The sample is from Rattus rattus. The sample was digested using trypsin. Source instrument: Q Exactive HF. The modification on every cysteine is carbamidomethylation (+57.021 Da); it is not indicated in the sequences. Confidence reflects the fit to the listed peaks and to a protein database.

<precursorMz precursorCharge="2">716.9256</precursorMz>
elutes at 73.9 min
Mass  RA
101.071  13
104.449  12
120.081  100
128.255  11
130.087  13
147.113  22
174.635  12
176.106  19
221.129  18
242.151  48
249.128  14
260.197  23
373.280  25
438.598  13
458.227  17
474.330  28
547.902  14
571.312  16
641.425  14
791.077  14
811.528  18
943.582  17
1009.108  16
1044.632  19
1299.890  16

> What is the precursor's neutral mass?
Evaluating 2 × (m/z − 1.00728) gives 1431.837 Da.

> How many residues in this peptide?
13 amino acid residues.

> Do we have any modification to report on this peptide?
The answer is no.

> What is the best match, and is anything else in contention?
AGIFTDQLLTLLK, secure, 99%

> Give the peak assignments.
ion	m/z
a2	101.071
immonium F	120.081
y1-NH3	130.087
y1	147.113
b3	242.151
y2	260.197
y3	373.280
internal-TDQL	458.227
y4	474.330
y7-NH3	811.528
y8	943.582
y9	1044.632

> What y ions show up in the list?
y1, y2, y3, y4, y8 and y9.

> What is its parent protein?
Apolipoprotein C-II (Apoc2, G3V8D4, Rattus norvegicus), residues 83 to 95.

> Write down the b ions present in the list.
b3.

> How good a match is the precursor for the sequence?
theoretical_mz=716.9241; error=+2.0 ppm.